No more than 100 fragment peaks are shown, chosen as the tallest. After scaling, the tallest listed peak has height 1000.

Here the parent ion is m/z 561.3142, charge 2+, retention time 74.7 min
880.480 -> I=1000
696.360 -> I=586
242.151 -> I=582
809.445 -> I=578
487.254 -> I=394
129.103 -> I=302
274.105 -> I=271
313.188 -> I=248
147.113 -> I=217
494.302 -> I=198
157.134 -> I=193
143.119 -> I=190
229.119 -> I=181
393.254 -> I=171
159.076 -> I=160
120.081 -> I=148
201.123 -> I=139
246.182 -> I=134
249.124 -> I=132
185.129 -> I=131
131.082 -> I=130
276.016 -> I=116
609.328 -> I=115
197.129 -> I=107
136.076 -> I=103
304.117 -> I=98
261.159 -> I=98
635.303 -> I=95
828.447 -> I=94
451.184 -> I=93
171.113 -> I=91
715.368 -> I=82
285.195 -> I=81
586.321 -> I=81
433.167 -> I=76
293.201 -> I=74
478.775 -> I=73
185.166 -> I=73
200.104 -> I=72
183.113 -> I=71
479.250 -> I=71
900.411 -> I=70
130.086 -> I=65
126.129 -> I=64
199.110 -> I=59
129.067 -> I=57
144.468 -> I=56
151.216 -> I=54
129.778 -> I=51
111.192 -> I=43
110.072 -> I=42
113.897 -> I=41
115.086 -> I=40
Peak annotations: 147.113 (y1), 246.182 (y2), 393.254 (y3), 494.302 (y4), 609.328 (y5), 696.360 (y6), 809.445 (y7), 880.480 (y8), 129.067 (b2), 242.151 (b3), 313.188 (b4), 129.103 (y1-H2O), 130.086 (y1-NH3), 285.195 (a4), 143.119 (int GI-CO), 157.134 (int IA-CO), 171.113 (int GI), 183.113 (int LS-H2O), 185.129 (int IA), 201.123 (int LS), 249.124 (int TF), 304.117 (int SDT), 451.184 (int SDTF), 120.081 (imm(F))
Interpretation: AGIALSDTFVK, 75%
Precursor neutral mass: 1120.614 Da

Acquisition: This sample is of Arabidopsis thaliana origin. Two-week-old PRR9:PRR9-GFP seedlings, 5 h blue light; GFP-Trap immunoprecipitation, on-bead trypsin digestion; 20 cm EASY-Spray C18 nanoLC, 75 min gradient; Orbitrap Fusion Lumos DDA with HCD; Proteome Discoverer 2.4 with phosphorylation as variable modification. Recorded for this sample: genotype: PRR9:PRR9-GFP transgenic; material: seedlings; treatment: blue light 40 µmol m-2 s-1; time: 5 h blue light from ZT0 (ZT5); medium: MS medium with 3% sucrose; extract: GFP-Trap immunoprecipitation of PRR9-GFP, on-bead trypsin digest. The protein sample was treated with trypsin for digestion. Fragmentation was carried out by HCD, with Orbitrap Fusion Lumos as the instrument.